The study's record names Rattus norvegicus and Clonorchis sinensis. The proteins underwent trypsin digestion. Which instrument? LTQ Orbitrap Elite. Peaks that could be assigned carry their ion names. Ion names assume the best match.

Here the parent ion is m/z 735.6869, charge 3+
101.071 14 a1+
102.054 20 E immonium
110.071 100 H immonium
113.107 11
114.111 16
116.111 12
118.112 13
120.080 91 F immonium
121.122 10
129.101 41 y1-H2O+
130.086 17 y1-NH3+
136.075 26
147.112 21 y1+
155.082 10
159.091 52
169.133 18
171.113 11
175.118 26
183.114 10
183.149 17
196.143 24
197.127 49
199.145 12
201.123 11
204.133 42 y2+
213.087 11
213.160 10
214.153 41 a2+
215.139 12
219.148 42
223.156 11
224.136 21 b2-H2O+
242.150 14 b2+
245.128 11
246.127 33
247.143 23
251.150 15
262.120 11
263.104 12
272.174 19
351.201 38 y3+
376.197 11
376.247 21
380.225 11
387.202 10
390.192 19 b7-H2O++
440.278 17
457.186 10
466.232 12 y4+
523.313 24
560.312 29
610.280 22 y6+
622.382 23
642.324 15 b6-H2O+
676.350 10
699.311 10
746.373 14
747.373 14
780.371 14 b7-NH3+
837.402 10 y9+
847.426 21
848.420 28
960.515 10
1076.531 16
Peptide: QLVDGFHLEAEEGGLGSDFGK (fairly high)
Chemical formula: C97H145N25O34; Calculated monoisotopic mass: 2204.0386 Da; Explained intensity: 40%; Backbone bonds with an ion: 7 of 20; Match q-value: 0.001; Observed mass: 2204.039 Da